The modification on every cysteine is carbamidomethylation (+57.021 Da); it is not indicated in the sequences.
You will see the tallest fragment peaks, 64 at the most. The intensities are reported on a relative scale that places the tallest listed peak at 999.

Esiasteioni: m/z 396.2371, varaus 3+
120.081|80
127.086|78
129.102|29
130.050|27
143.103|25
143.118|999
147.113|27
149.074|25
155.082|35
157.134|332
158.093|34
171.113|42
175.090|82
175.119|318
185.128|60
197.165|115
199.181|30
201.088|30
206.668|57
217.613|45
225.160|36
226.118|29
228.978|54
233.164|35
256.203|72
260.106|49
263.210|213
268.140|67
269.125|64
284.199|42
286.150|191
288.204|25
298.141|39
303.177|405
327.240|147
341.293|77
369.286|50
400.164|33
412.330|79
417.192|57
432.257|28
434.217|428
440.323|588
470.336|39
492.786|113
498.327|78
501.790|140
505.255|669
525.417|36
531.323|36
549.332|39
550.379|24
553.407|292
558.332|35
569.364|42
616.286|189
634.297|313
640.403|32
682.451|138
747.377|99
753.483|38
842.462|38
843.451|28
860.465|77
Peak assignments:
y1 175.119
y2 303.177
y3 434.217
y3++ 217.613
y4 505.255
y5 634.297
y6 747.377
y7 860.465
y8++ 501.790
y9++ 558.332
b2 185.128
b3 327.240
b4 440.323
b5 553.407
b6 682.451
b7 753.483
y1-NH3 158.093
y2-NH3 286.150
y3-NH3 417.192
y5-H2O 616.286
y7-H2O 842.462
y8-H2O++ 492.786
y9-H2O++ 549.332
a2 157.134
a4 412.330
internal EA 201.088
internal IK[Methyl] 256.203
internal MQ 260.106
internal IK[Methyl]I 369.286
internal K[Methyl]IIE 498.327
Assignment: AIK[Methyl]IIEAMQR, probability 0.90
Mods: methylation on K3; Formula: C52H95N15O14S; Calculated mass: 1185.6904 Da; Precursor mass error: -0.8 ppm; Cleavages seen: 9 of 9; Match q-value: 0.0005; Order taken from the database: none

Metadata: Recorded for this sample: organism: Metallosphaera javensis; material: whole cells; treatment: none (host monoculture). Peptides were produced with trypsin as the protease. Tandem mass spectra were obtained on Orbitrap Exploris 480 by means of HCD fragmentation.